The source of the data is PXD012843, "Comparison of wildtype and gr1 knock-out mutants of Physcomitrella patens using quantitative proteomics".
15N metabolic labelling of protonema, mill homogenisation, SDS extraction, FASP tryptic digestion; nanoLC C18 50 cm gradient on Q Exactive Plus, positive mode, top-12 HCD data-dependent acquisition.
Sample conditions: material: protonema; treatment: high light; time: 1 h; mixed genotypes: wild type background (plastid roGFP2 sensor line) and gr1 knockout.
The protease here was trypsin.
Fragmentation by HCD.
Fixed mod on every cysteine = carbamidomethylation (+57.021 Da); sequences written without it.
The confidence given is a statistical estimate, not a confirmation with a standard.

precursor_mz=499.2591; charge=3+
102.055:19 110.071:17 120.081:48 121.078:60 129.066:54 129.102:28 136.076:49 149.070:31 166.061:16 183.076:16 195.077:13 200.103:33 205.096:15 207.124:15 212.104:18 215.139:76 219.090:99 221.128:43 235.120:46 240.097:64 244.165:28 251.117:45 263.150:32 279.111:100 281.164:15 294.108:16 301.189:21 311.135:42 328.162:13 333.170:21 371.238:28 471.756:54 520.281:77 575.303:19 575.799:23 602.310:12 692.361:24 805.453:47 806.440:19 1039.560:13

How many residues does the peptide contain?
The peptide has 13 residues.

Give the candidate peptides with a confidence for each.
EQAQPHIDLYGPK
Assignment confidence: 0.99
Alternative assignments: none

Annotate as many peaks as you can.
102.06 [a1], 110.07 [imm(H)], 129.10 [y1-18], 136.08 [imm(Y)], 240.10 [b2-18], 244.17 [y2], 301.19 [y3], 311.14 [b3-18], 328.16 [internal-QAQ], 471.76 [y8(2+)], 520.28 [y9(2+)], 575.30 [y10-18(2+)], 575.80 [y10-17(2+)], 692.36 [y6], 805.45 [y7], 1039.56 [y9]